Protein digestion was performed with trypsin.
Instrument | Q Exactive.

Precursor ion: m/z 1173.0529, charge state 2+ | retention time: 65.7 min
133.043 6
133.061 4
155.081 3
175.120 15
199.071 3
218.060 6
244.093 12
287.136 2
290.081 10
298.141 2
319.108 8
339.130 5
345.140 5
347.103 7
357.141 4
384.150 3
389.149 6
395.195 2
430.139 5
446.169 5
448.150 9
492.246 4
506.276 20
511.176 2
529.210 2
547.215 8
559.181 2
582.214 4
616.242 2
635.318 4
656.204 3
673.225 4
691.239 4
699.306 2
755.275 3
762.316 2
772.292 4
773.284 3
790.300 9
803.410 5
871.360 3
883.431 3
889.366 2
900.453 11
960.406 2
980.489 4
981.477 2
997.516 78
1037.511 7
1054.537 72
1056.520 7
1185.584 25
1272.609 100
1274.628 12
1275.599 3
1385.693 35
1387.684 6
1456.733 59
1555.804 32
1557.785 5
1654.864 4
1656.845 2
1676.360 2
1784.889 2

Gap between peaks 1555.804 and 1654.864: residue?
The spacing comes out at 99.060. That corresponds to valine (V), residue mass 99.068.

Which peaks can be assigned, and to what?
1272.609 -> y(12), 997.516 -> y(9), 1054.537 -> y(10), 1456.733 -> y(14), 1385.693 -> y(13), 1555.804 -> y(15), 1185.584 -> y(11), 506.276 -> y(4), 175.120 -> y(1), 244.093 -> b(2), 900.453 -> y(8), 290.081 -> internal-C(cam)E, 448.150 -> internal-TGC(cam)E, 790.300 -> b(7), 319.108 -> internal-TGC(cam), 347.103 -> internal-GC(cam)E, 1037.511 -> y(10)-17, 218.060 -> internal-GC(cam), 389.149 -> internal-C(cam)EV, 133.043 -> imm C(cam), 446.169 -> internal-GC(cam)EV, 803.410 -> y(7), 345.140 -> b(3), 673.225 -> b(6)-18, 691.239 -> b(6), 635.318 -> y(5), 772.292 -> b(7)-18, 1654.864 -> y(16), 980.489 -> y(9)-17, 492.246 -> internal-PPPAE, 384.150 -> b(4)-18, 773.284 -> b(7)-17, 883.431 -> y(8)-17, 871.360 -> b(8)-18, 155.081 -> internal-GP, 889.366 -> b(8), 960.406 -> b(9), 395.195 -> internal-PPAE, 298.141 -> internal-PAE, 287.136 -> internal-QTG

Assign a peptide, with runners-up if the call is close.
DQTGC(cam)EVVAISMGPPPAESMLR (prob. 99%)

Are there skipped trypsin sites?
Zero missed sites.